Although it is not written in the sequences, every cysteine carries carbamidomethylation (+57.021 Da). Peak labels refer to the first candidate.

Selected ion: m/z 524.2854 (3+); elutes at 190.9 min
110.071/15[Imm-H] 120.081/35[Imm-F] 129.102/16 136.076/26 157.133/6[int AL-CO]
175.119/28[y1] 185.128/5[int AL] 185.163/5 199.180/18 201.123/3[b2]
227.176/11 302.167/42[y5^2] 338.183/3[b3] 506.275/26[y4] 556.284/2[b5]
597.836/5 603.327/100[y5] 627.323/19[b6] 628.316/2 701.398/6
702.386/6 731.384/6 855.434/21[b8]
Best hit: LSHFAALDLPSMLR (confidence 99%)
Modifications: none
Formula: C71H115N19O19S
Theoretical neutral mass: 1569.8337 Da
Mass error: +0.4 ppm
Intensity explained: 75%
Bonds covered: 8 of 13
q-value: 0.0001
Taxon: Pseudomonas putida
Neutral mass: 1569.834 Da

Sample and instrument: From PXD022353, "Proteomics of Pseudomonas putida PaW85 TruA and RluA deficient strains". The specimen is from Pseudomonas putida KT2440. Recorded for this sample: strain: PaW85 (KT2440 isogenic); material: whole cells; genotype: truA deletion; medium: M9 glucose + casamino acids; time: mid-log phase. Proteins were subjected to digestion with trypsin. The peptides were measured on LTQ Orbitrap XL.